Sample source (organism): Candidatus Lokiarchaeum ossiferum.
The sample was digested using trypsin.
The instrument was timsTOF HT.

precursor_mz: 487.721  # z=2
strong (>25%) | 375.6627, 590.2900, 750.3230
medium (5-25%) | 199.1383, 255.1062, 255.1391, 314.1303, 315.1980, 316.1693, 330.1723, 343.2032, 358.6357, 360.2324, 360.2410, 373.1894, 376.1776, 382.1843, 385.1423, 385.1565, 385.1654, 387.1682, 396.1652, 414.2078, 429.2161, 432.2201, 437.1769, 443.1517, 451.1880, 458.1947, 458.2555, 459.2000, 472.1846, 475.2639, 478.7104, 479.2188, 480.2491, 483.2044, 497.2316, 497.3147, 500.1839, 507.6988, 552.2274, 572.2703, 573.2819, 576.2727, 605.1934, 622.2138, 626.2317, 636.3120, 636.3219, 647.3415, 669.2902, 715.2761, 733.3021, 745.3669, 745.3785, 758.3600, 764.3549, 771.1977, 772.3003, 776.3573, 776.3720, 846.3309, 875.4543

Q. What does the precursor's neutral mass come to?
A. Evaluating 2 × (m/z − 1.00728) gives 973.427 Da.

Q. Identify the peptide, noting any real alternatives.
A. [Gln->pyro-Glu]-QIC[Carbamidomethyl]DDRGK
Est. probability: 90%
Other contenders: none close

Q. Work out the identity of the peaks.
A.
- y3-NH3+, 343.2032
- y3+, 360.2324
- y6++, 375.6627
- b3+, 385.1565
- a4+, 472.1846
- y4+, 475.2639
- precursor-H2O++, 478.7104
- b4+, 500.1839
- y5-H2O+, 572.2703
- y5+, 590.2900
- y6-NH3+, 733.3021
- y6+, 750.3230

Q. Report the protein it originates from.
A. dTDP-4-dehydrorhamnose 3,5-epimerase (NEF87_004329, A0ABY6I012), residues 12 to 19.

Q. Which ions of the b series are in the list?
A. b3 and b4.